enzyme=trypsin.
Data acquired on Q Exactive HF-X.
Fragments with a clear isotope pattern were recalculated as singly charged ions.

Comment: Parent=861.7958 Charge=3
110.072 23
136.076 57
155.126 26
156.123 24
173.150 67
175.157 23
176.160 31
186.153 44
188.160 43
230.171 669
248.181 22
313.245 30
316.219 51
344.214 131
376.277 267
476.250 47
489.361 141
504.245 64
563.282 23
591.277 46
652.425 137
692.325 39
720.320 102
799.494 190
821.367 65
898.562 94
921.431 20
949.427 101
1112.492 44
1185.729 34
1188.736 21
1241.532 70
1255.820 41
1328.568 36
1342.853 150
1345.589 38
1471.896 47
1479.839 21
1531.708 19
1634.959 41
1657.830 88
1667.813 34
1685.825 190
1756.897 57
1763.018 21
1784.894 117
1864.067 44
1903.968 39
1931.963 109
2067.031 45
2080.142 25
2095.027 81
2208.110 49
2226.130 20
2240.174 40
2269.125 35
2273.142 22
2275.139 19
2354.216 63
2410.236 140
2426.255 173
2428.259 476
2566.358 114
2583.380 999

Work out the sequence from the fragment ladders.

The neutral mass of the precursor (m/z 861.7958, 3+) is 2582.366 Da.

y series (read from the C-terminus; start 19.018, water plus a proton):
y1 376.277: +357.259 = K(+229.16)
y2 489.361: +113.084 = L/I
y3 652.425: +163.064 = Y
y4 799.494: +147.069 = F
y5 898.562: +99.068 = V
y6 1255.820: +357.258 = K(+229.16)
y7 1342.853: +87.033 = S
y8 1471.896: +129.043 = E
y9 1634.959: +163.063 = Y
y10 1763.018: +128.059 = Q
y11 1864.067: +101.049 = T
y13 2080.142: +216.075 = a mass that would fit D + T, or E + S
y14 2240.174: +160.032 = C(+57.02)
What is left from the last y ion to MH+: 343.20 = N with the terminal +229.16

b series, read from the N-terminus, starting from a proton (1.007):
b1 344.214: +343.207 = N with the terminal +229.16
b2 504.245: +160.031 = C(+57.02)
b3 591.277: +87.032 = S
b4 720.320: +129.043 = E
b5 821.367: +101.047 = T
b6 949.427: +128.060 = Q
b7 1112.492: +163.065 = Y
b8 1241.532: +129.040 = E
b9 1328.568: +87.036 = S
b10 1685.825: +357.257 = K(+229.16)
b11 1784.894: +99.069 = V
b12 1931.963: +147.069 = F
b13 2095.027: +163.064 = Y
b14 2208.110: +113.083 = L/I
(MH+ - H2O) less the final b ion: 357.25 = K(+229.16)

This spectrum was matched to [TMT6plex]-NC[Carbamidomethyl]SETQYESK[TMT6plex]VFYLK[TMT6plex], which has a computed mass of 2582.366 Da. The masses do not tell L from I, so that choice is not read from the ladders.

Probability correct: 0.99
Peaks accounted for: [(136.076, "imm. Y"), (230.171, "whole tag"), (316.219, "a1"), (344.214, "b1"), (376.277, "y1"), (476.250, "a2"), (489.361, "y2"), (504.245, "b2"), (563.282, "a3"), (591.277, "b3"), (652.425, "y3"), (692.325, "a4"), (720.320, "b4"), (799.494, "y4"), (821.367, "b5"), (898.562, "y5"), (921.431, "a6"), (949.427, "b6"), (1112.492, "b7"), (1241.532, "b8"), (1255.820, "y6"), (1328.568, "b9"), (1342.853, "y7"), (1471.896, "y8"), (1634.959, "y9"), (1657.830, "a10"), (1667.813, "b10-H2O"), (1685.825, "b10"), (1756.897, "a11"), (1763.018, "y10"), (1784.894, "b11"), (1864.067, "y11"), (1903.968, "a12"), (1931.963, "b12"), (2067.031, "a13"), (2080.142, "y13"), (2095.027, "b13"), (2208.110, "b14"), (2240.174, "y14"), (2583.380, "prec")]